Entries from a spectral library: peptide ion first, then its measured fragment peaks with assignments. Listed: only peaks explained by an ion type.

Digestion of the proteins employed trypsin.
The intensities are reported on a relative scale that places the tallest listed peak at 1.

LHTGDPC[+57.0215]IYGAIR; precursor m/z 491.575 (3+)
223.152; I=0.02 = a2,
251.146; I=0.07 = b2,
271.174; I=0.02 = y2-NH3,
359.237; I=0.06 = y3,
399.232; I=0.04 = y4-NH3,
409.214; I=0.02 = b4,
411.155; I=0.03 = int HTGD,
416.255; I=0.48 = y4,
506.232; I=0.13 = b5-H2O,
524.240; I=0.43 = b5,
562.292; I=0.07 = y5-NH3,
579.318; I=1.00 = y5,
603.282; I=0.02 = b6-H2O,
621.292; I=0.14 = b6,
692.402; I=0.31 = y6,
763.308; I=0.02 = b7-H2O,
781.325; I=0.29 = b7,
852.434; I=0.04 = y7,
866.408; I=0.02 = a8,
894.408; I=0.06 = b8
Estimated confidence: 98%

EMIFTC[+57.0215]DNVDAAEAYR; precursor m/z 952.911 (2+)
233.092; I=0.07 = a2,
261.085; I=0.12 = b2,
338.177; I=0.06 = y2,
374.169; I=0.14 = b3,
409.212; I=0.16 = y3,
503.227; I=0.05 = b4-H2O,
520.257; I=0.04 = y4-H2O,
521.235; I=0.13 = b4,
538.259; I=0.16 = y4,
591.280; I=0.05 = y5-H2O,
604.276; I=0.05 = b5-H2O,
609.294; I=0.15 = y5,
622.286; I=0.13 = b5,
680.331; I=0.10 = y6,
692.794; I=0.04 = y12(2+),
766.318; I=0.16 = y13(2+),
795.359; I=0.18 = y7,
894.422; I=0.06 = y8,
1008.478; I=0.04 = y9,
1513.607; I=0.04 = y13-H2O,
1644.726; I=0.25 = y14,
1904.811; I=1.00 = prec
Estimated confidence: 99%